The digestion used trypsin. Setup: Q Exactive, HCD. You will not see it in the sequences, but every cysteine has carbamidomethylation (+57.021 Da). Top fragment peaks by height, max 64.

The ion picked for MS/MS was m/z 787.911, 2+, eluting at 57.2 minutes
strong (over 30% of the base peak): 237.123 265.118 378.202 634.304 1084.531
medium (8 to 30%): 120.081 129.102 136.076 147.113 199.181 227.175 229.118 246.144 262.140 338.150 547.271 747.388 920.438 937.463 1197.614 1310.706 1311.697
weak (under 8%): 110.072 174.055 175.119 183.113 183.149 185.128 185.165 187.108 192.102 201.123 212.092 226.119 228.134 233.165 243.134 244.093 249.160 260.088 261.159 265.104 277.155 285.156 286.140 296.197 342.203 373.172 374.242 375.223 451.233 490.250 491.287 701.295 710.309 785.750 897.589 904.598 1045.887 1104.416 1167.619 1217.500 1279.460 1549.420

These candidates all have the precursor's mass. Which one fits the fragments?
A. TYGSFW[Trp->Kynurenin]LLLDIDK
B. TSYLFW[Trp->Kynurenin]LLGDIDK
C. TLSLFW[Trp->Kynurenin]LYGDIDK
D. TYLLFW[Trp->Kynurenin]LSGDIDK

D, that is, TYLLFW[Trp->Kynurenin]LSGDIDK. The b and y ion matches total 6 for A, 5 for B, 5 for C and 14 for D.

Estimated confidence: strong, 90%
Explained peaks:
- immonium F, 120.081
- y1-H2O, 129.102
- immonium Y, 136.076
- y1, 147.113
- internal LS-H2O, 183.113
- internal LL-CO, 199.181
- internal LS, 201.123
- internal LL, 227.175
- internal DI, 229.118
- internal LF-CO, 233.165
- a2, 237.123
- internal YL-CO, 249.160
- internal SGD, 260.088
- internal LF, 261.159
- y2, 262.140
- b2, 265.118
- internal YL, 277.155
- internal GDI, 286.140
- internal FW[Trp->Kynurenin], 338.150
- internal LSGD, 373.172
- internal LLF, 374.242
- y3, 375.223
- b3, 378.202
- internal LFW[Trp->Kynurenin], 451.233
- y4, 490.250
- b4, 491.287
- y5, 547.271
- y6, 634.304
- y7, 747.388
- y8-NH3, 920.438
- y8, 937.463
- y9, 1084.531
- y10, 1197.614
- y11, 1310.706